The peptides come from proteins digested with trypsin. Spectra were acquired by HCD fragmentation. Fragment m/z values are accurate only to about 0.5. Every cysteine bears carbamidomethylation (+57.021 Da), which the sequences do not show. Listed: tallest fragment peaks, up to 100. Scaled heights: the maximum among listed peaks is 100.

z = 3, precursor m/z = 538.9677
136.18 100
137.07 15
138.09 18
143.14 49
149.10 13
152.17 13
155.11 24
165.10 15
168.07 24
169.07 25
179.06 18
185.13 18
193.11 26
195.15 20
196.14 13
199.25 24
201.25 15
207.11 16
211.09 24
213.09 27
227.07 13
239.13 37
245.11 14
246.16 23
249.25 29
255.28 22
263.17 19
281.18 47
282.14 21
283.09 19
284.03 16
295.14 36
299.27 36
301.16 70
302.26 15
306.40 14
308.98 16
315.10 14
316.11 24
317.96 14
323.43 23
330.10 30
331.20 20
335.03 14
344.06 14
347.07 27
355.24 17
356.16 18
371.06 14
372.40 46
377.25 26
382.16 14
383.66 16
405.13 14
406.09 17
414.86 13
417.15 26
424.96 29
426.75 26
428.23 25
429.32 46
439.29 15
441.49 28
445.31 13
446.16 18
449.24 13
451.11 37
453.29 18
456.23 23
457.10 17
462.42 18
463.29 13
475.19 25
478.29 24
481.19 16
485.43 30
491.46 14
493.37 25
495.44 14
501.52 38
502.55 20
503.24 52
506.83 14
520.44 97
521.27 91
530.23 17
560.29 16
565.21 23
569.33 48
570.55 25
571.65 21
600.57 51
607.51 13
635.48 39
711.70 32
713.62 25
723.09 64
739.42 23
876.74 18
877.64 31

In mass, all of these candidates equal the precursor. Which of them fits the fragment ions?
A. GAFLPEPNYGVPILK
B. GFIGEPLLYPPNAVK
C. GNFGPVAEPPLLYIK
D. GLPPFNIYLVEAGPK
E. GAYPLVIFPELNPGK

GLPPFNIYLVEAGPK, labeled D. The b and y ion matches total 2 for A, 3 for B, 1 for C, 9 for D and 5 for E.

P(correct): 99%
Ion assignments: 136.18 Imm-Y; 301.16 y3+; 723.09 y13++; 600.57 y6+; 143.14 a2+; 372.40 y4+; 501.52 y5+; 713.62 y7+; 876.74 y8+